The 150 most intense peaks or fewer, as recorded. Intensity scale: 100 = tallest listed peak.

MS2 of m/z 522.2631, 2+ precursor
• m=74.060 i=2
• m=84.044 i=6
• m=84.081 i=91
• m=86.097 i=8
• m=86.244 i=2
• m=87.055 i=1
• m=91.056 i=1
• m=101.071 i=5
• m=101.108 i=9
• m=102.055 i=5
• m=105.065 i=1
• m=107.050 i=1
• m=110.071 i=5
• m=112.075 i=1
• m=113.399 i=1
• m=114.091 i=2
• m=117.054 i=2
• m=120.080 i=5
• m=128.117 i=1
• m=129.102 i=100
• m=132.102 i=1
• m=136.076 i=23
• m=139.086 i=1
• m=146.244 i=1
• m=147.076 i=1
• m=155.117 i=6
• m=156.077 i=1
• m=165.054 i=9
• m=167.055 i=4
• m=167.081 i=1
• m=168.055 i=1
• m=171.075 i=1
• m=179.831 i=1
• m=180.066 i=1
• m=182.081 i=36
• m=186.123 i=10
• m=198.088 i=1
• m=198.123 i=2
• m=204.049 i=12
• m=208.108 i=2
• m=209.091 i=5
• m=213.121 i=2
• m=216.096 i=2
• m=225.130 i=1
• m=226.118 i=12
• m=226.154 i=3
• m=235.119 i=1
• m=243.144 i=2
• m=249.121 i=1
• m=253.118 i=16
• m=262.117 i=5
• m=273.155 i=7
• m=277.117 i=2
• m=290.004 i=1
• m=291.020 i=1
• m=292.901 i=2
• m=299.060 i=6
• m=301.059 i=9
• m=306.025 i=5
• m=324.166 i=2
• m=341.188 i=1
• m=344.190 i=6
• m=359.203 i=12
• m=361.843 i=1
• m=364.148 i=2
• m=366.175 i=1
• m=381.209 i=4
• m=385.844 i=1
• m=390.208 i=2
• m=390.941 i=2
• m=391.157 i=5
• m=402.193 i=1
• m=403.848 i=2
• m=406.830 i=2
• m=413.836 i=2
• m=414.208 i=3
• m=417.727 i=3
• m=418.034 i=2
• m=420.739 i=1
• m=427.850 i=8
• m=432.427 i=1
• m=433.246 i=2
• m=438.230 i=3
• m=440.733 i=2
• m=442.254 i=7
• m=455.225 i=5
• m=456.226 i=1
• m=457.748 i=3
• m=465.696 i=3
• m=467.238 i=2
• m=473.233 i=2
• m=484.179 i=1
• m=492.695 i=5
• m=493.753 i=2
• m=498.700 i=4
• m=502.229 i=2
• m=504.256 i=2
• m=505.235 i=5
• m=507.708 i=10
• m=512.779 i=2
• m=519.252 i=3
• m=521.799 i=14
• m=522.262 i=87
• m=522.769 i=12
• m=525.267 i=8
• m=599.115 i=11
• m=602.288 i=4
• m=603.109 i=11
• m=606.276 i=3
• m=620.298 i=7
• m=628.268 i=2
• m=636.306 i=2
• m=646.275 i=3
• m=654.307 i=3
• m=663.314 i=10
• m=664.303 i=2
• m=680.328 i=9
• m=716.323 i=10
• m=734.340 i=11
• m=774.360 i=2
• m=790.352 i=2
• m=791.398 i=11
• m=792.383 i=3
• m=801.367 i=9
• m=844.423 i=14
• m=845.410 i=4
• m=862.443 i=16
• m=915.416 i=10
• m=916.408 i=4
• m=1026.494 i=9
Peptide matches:
1) KNFESGKAY | 99%
Modifications: none; Formula: C47H70N12O15; Theoretical neutral mass: 1042.5084 Da; Source protein: Synaptosomal-associated protein 23 (SNAP23, O00161); Location: 91-99; Taxon: Homo sapiens; Residues whose order the peaks leave open: none
Annotation: [(84.044, "Imm-E-H2O"), (84.081, "Imm-K-NH3"), (87.055, "Imm-N"), (101.108, "a1"), (102.055, "Imm-E"), (120.080, "Imm-F"), (136.076, "Imm-Y"), (182.081, "y1"), (225.130, "b2-H2O"), (226.118, "b2-NH3"), (243.144, "b2"), (253.118, "y2"), (273.155, "int(SGK)"), (344.190, "int(SGKA)"), (364.148, "int(FES)"), (381.209, "y3"), (390.208, "b3"), (391.157, "int(NFE)"), (402.193, "int(ESGK)"), (438.230, "y4"), (502.229, "b4-NH3"), (519.252, "b4"), (522.262, "prec 2+"), (525.267, "y5"), (606.276, "b5"), (636.306, "y6-H2O"), (646.275, "b6-NH3"), (654.307, "y6"), (663.314, "b6"), (774.360, "b7-NH3"), (791.398, "b7"), (801.367, "y7"), (844.423, "b8-H2O"), (845.410, "b8-NH3"), (862.443, "b8"), (915.416, "y8")]

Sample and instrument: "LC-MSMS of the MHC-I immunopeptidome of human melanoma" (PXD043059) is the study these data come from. organism=Homo sapiens. The peptides were not produced by a protease digestion step. Recorded on orbitrap.